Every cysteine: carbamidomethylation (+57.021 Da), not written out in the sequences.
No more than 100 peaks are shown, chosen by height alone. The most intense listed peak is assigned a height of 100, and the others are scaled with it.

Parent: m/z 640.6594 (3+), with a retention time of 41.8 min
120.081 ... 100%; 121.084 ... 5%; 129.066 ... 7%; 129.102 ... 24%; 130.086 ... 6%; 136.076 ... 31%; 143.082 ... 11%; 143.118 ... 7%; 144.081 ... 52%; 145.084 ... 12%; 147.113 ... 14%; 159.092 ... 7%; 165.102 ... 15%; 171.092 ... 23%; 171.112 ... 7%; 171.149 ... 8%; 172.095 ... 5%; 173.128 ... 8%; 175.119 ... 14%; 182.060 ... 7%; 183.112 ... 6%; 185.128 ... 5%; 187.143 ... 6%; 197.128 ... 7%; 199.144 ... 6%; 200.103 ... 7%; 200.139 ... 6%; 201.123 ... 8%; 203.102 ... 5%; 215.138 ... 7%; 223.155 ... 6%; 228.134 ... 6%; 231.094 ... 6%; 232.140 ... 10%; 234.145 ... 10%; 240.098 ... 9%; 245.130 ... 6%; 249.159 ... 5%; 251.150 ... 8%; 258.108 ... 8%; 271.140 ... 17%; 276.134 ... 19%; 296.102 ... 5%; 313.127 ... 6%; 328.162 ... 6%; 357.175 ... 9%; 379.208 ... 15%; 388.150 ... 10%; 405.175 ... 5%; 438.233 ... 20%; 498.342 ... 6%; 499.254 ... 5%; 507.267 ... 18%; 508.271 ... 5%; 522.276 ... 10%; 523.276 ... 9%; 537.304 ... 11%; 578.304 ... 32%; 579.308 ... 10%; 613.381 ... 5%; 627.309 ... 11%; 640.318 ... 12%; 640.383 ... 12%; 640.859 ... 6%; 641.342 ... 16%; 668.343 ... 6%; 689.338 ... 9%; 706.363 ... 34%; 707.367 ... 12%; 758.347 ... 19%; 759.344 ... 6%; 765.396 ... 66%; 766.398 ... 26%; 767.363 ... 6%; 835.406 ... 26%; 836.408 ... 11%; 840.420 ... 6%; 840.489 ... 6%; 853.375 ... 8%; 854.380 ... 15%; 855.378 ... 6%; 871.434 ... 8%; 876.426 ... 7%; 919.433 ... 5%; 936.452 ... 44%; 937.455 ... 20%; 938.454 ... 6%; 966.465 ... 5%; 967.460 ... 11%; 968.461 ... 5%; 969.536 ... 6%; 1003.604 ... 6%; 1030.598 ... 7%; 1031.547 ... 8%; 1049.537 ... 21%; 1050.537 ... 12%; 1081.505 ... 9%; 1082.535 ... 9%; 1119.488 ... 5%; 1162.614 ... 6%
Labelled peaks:
* 175.119 = y1 +R
* 232.140 = y2 +G
* 379.208 = y3 +F
* 507.267 = y4 +Q
* 578.304 = y5 +A
* 706.363 = y6 +Q
* 835.406 = y7 +E
* 936.452 = y8 +T
* 1049.537 = y9 +L
* 1162.614 = y10 +L
* 143.082 = b2 +AA
* 271.140 = b3 +Q
* 499.254 = b5 +VE
* 627.309 = b6 +Q
* 758.347 = b7 +M
* 871.434 = b8 +L
* 689.338 = y6-NH3
* 919.433 = y8-NH3
* 328.162 = int. QAQ
* 357.175 = int. QVE
* 120.081 = imm(F)
* 121.084 = imm(F) isotope
* 508.271 = y4 isotope
* 579.308 = y5 isotope
* 707.367 = y6 isotope
* 836.408 = y7 isotope
* 937.455 = y8 isotope
* 938.454 = y8 2nd isotope
* 1050.537 = y9 isotope
Sequences that fit:
  AAQVEQMLLTEQAQFGR, 0.99
Modifications: none
Molecular formula: C82H134N24O27S
Theoretical neutral mass: 1918.9571 Da
Share of listed intensity explained: 41%
Cleavages seen: 14 of 16
Observed mass: 1918.956 Da

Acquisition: For digestion, trypsin was used. Instrument used: Q Exactive HF. Fragmentation used: HCD.